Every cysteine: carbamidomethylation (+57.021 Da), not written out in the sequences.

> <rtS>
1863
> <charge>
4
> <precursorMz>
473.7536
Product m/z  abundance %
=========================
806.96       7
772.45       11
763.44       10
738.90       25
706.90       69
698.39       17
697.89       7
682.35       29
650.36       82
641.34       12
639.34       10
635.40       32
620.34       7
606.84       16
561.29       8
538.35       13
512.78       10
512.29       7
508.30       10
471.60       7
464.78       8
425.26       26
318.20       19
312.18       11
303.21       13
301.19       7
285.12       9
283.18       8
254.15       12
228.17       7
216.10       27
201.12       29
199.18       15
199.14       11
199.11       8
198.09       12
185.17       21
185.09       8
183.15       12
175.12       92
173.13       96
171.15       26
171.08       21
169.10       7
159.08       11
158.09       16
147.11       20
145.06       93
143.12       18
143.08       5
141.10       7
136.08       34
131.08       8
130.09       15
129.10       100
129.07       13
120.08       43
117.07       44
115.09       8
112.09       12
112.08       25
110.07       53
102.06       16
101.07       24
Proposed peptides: {"SGASLLSNM(+15.99)SRHPLLHR": "firm"}
Formula: C79H134N28O24S
Protein's organism: Homo sapiens
Measured neutral mass: 1890.985 Da
Order taken from the database: S1-G2, S4-L5, S7-M9
Peak identities: y1 (175.12), y2 (312.18), y3 (425.26), y4 (538.35), y5 (635.40), y5^2+ (318.20), y6 (772.45), y7^2+ (464.78), y8^2+ (508.30), y11^2+ (682.35), y12^2+ (738.90), b2 (145.06), b3 (216.10), y1-NH3 (158.09), y11-CH4SO^2+ (650.36), y12-CH4SO^2+ (706.90), b3-H2O (198.09), b4-H2O (285.12), a2 (117.07), Imm-H (110.07), Imm-R-NH3 (112.09)

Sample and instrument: The sample material stems from Homo sapiens. Recorded for this sample: material: peripheral blood mononuclear cells; treatment: inflammatory stimulation; extract: nuclear proteins; method: Q Exactive LC-MS/MS. Protein digestion was performed with trypsin. Ion dissociation was performed by HCD.